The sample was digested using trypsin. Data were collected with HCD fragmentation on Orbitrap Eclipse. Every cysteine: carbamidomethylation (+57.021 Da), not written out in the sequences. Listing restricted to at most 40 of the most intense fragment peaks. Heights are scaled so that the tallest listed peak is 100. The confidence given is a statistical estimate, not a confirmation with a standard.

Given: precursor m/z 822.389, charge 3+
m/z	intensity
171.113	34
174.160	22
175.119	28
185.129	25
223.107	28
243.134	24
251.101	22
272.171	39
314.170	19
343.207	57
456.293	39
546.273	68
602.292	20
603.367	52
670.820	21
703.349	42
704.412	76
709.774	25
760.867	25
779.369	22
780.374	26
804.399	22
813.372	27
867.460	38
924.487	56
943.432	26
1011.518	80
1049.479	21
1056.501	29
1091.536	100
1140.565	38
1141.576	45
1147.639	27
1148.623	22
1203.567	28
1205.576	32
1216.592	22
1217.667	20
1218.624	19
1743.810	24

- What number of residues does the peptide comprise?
  21 residues in total.

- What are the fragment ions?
  y1 (175.119), y2 (272.171), y3 (343.207), y4 (456.293), y5 (603.367), y6 (704.412), y7 (867.460), y8 (924.487), y9 (1011.518), y10 (1140.565), y15 (1743.810), b2 (251.101), b9 (1049.479), a2 (223.107), IA internal (185.129), y10 13C (1141.576)

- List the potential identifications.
  YSETLKPDN(+0.98)FEESGYTFIAPR
Probability: 85%
Other possibilities: something else (confidence 15%)

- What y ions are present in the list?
  y1, y2, y3, y4, y5, y6, y7, y8, y9, y10 and y15.

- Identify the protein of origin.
  Calcium channel, voltage-dependent, alpha2/delta subunit 1 (Cacna2d1, A0A8C2LHS8), residues 644 to 664 (other genes whose proteins hold it: 1).